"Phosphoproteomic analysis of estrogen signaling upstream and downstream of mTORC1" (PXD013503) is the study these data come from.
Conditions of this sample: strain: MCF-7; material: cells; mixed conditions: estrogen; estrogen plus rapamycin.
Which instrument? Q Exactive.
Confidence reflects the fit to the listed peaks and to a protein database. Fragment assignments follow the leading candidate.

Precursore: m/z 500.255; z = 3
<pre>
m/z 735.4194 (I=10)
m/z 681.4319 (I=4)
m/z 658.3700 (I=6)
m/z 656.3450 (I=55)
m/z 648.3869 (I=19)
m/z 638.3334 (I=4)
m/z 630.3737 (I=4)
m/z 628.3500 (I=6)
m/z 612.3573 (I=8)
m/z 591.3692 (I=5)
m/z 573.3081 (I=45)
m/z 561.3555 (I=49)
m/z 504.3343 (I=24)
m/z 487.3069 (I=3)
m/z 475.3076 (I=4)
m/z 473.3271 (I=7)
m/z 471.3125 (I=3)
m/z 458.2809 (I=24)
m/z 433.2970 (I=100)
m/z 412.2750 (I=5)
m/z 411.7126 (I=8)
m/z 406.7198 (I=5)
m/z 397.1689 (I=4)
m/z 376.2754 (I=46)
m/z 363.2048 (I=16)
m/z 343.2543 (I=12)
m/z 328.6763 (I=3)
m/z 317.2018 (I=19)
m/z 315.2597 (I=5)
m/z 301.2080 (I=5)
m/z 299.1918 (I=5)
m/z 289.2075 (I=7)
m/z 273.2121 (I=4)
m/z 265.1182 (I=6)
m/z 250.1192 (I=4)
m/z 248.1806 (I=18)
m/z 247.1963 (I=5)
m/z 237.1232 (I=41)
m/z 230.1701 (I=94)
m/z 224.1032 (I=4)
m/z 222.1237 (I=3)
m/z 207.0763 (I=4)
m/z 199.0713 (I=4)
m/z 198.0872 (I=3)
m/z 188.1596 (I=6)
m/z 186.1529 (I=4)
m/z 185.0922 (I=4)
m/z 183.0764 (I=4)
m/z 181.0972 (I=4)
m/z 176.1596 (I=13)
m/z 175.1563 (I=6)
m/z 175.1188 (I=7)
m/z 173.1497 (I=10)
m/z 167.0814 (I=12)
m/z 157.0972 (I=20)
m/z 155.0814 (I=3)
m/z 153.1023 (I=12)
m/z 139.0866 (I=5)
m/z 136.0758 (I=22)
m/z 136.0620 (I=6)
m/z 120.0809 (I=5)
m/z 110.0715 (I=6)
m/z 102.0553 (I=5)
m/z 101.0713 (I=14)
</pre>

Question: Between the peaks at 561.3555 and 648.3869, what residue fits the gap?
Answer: The two peaks differ by 87.0314; this matches serine (S), residue mass 87.0320.

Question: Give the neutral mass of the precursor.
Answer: 1497.743 Da, i.e. (m/z − 1.00728) × 3.

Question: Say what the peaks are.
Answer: y1 (376.2754); y2 (433.2970); y3 (504.3343); y4 (561.3555); y5 (648.3869); b1 (343.2543); b2 (458.2809); b3 (573.3081); y3-NH3 (487.3069); y5-H2O (630.3737); b4-H3PO4 (656.3450); a1 (315.2597); int. PS-CO (157.0972); int. PS-H2O (167.0814); int. PS (185.0922); whole tag (230.1701)

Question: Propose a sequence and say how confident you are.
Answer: [TMT6plex]-LDDT[Phospho]PSGAGK[TMT6plex]
Confidence in the match: firm, 99%
Also possible: none

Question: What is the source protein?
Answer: Chromobox protein homolog 8 (CBX8, Q9HC52), residues 231 to 240.

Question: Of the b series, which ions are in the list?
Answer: b1, b2 and b3.